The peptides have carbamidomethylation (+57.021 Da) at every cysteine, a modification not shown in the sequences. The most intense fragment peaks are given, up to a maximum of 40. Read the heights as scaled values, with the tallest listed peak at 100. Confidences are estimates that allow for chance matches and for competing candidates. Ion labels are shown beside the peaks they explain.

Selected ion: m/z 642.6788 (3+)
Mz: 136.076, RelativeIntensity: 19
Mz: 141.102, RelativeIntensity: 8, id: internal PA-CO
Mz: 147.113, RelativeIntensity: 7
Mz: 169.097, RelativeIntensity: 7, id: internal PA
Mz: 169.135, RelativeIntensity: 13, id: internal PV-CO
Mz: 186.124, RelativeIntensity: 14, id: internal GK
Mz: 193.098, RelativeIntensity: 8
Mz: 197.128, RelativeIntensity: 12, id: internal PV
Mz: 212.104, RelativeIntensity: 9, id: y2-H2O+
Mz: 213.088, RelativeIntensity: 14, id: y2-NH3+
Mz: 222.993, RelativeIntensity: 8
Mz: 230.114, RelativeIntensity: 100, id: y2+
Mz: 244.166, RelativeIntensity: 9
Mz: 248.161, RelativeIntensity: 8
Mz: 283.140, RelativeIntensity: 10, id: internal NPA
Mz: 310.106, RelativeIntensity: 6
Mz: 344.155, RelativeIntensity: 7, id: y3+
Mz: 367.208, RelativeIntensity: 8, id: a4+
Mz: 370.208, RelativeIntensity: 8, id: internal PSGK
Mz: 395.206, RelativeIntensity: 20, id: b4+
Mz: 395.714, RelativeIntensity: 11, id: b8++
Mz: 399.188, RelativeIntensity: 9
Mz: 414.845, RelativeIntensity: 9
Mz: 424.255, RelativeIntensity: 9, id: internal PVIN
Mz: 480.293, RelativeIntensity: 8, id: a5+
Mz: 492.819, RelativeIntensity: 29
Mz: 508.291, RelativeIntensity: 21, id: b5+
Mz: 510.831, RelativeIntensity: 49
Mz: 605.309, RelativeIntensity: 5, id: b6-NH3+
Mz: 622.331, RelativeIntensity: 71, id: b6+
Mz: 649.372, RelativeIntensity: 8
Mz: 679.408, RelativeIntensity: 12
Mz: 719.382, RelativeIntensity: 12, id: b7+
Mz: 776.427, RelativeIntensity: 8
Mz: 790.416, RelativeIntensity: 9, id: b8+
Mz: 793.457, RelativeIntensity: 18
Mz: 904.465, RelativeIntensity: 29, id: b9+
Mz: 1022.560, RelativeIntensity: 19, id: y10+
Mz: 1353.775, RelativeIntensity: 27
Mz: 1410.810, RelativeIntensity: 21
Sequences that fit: {"GSIHINPANPSGKPVINPN": 0.90}
Modifications: none
Theoretical neutral mass: 1925.0119 Da
Precursor mass error: +1.4 ppm
Intensity explained: 62%
Bonds covered: 8 of 18
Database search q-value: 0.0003
Protein: Glucose-methanol-choline oxidoreductase N-terminal domain-containing protein (BJF96_g6545, A0AA44WIA3)
Protein positions: 462-480
Species: Verticillium dahliae
Observed mass: 1925.015 Da
Cleavage: one end was not made by the enzyme

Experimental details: In terms of species, the sample is from Verticillium dahliae JR2. Experimental condition: strain: JR2; material: mycelium; medium: simulated xylem medium; time: 2 days; extract: GFP pull-down eluate. Digestion was done with trypsin. Instrument for these spectra: Q Exactive HF. Charge deconvolution was applied to those fragments whose charge was readable.